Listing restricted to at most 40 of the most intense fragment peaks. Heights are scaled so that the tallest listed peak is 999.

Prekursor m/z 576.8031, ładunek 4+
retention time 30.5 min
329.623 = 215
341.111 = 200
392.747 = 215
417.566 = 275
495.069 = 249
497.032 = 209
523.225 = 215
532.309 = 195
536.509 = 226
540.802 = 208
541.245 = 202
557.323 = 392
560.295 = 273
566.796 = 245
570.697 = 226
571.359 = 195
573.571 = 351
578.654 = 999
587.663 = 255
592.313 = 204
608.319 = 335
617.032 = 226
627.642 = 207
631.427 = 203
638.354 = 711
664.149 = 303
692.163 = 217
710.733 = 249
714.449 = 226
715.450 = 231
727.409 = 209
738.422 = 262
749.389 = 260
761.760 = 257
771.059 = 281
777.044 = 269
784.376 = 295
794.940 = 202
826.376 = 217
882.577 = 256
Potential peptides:
* HSASGTPTSIKSADNLVSGFSLK [low, 60%]
* something else [low, 40%]
Measured neutral mass: 2303.183 Da
Interpreted peaks:
329.623 = 215 "unassigned"
341.111 = 200 "unassigned"
392.747 = 215 "unassigned"
417.566 = 275 "unassigned"
495.069 = 249 "unassigned"
497.032 = 209 "unassigned"
523.225 = 215 "b6-H2O"
532.309 = 195 "unassigned"
536.509 = 226 "unassigned"
540.802 = 208 "unassigned"
541.245 = 202 "b6"
557.323 = 392 "unassigned"
560.295 = 273 "unassigned"
566.796 = 245 "y11-H2O 2+"
570.697 = 226 "unassigned"
571.359 = 195 "unassigned"
573.571 = 351 "unassigned"
578.654 = 999 "unassigned"
587.663 = 255 "unassigned"
592.313 = 204 "unassigned"
608.319 = 335 "unassigned"
617.032 = 226 "unassigned"
627.642 = 207 "unassigned"
631.427 = 203 "unassigned"
638.354 = 711 "y6"
664.149 = 303 "unassigned"
692.163 = 217 "unassigned"
710.733 = 249 "unassigned"
714.449 = 226 "unassigned"
715.450 = 231 "unassigned"
727.409 = 209 "unassigned"
738.422 = 262 "unassigned"
749.389 = 260 "unassigned"
761.760 = 257 "unassigned"
771.059 = 281 "unassigned"
777.044 = 269 "unassigned"
784.376 = 295 "b16 2+"
794.940 = 202 "unassigned"
826.376 = 217 "b9"
882.577 = 256 "unassigned"

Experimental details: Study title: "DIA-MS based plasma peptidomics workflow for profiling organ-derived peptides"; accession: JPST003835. Source species: Mus musculus. Sample conditions: material: liver; extract: endogenous peptide extract. There was no protease digestion in this experiment. The spectra were recorded on timsTOF HT.